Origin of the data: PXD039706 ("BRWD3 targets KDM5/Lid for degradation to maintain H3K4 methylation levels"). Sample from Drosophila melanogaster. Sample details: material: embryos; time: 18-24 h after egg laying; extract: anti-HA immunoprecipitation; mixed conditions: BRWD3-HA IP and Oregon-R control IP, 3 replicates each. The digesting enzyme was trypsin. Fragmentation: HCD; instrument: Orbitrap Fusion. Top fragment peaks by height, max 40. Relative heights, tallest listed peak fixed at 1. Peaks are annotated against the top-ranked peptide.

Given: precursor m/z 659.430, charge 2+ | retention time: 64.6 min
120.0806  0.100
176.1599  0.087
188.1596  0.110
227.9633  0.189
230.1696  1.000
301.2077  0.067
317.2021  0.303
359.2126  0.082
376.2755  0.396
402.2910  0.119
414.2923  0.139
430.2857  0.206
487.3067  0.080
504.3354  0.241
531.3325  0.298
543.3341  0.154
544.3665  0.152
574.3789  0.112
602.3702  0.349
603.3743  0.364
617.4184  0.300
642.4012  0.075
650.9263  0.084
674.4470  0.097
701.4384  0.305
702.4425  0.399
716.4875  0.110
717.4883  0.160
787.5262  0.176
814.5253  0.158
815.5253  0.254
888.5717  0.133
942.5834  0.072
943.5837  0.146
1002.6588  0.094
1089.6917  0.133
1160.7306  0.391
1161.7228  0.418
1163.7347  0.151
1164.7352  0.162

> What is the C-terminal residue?
Lysine, symbol K.

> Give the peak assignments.
230.1696  intact tag
376.2755  y1
602.3702  b4
701.4384  b5
317.2021  b1
617.4184  y3
531.3325  b3
504.3354  y2
430.2857  b2
787.5262  y5
814.5253  b6
888.5717  y6
402.2910  a2
574.3789  a4
716.4875  y4
487.3067  y2-NH3
942.5834  b7

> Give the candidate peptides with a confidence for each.
(+229.16)-SLTAVLQK(+229.16) 0.99